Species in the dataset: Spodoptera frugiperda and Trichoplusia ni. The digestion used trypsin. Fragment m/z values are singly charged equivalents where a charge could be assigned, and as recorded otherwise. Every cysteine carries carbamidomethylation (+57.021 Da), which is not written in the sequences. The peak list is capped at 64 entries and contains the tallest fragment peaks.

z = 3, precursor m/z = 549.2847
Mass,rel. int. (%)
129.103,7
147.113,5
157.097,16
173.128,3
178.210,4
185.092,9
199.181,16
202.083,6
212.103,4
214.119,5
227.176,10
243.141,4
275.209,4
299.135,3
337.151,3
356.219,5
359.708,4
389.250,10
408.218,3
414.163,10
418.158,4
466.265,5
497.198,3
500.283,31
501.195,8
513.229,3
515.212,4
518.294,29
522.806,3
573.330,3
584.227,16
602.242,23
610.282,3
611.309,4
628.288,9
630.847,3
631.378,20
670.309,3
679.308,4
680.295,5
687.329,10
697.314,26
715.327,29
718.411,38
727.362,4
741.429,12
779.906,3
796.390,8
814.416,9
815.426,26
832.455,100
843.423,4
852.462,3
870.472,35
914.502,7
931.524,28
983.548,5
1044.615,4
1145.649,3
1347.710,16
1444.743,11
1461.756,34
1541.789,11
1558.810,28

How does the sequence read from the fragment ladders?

The precursor is at m/z 549.2847, its charge is 3+, and its neutral mass is 1644.832 Da.

y ladder from the C-terminus, baseline water + proton = 19.018:
y1 147.113: +128.095 = K
y2 275.209: +128.096 = K
y3 389.250: +114.041 = N
y4 518.294: +129.044 = E
y5 631.378: +113.084 = L/I
y6 718.411: +87.033 = S
y7 832.455: +114.044 = N
y8 931.524: +99.069 = V
y9 1044.615: +113.091 = L/I
y10 1145.649: +101.034 = T
y12 1347.710: +202.061 = a gap (could be A + M, or D + S, in either order)
y13 1461.756: +114.046 = N
y14 1558.810: +97.054 = P
Gap from the last y ion to MH+: 87.03 = S

b series (read from the N-terminus; start 1.007, a proton):
b2 185.092: +184.085 = a gap (could be P + S, in either order)
b3 299.135: +114.043 = N
b5 501.195: +202.060 = a gap (could be A + M, or D + S, in either order)
b6 602.242: +101.047 = T
b7 715.327: +113.085 = L/I

So far the sequence reads SPN<202.060>TLVNSLENKK, with masses in place of the unread parts. L is written for L/I.

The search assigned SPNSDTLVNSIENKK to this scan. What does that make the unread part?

202.060 Da is SD, whose residues add up to 202.059.
Whole peptide: calculated 1644.832 Da, measured 1644.832.

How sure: 0.99
What each peak is:
147.113 → y1
275.209 → y2
389.250 → y3
518.294 → y4
631.378 → y5
718.411 → y6
359.708 → y6^2
832.455 → y7
931.524 → y8
466.265 → y8^2
1044.615 → y9
522.806 → y9^2
1145.649 → y10
573.330 → y10^2
630.847 → y11^2
1347.710 → y12
1461.756 → y13
1558.810 → y14
779.906 → y14^2
185.092 → b2
299.135 → b3
501.195 → b5
602.242 → b6
715.327 → b7
129.103 → y1-18
500.283 → y4-18
815.426 → y7-17
408.218 → y7-17^2
914.502 → y8-17
1541.789 → y14-17
584.227 → b6-18
697.314 → b7-18
796.390 → b8-18
157.097 → a2
687.329 → a7
202.083 → internal-NS
212.103 → internal-PN
214.119 → internal-VN
414.163 → internal-PNSD
418.158 → internal-NSDT
515.212 → internal-PNSDT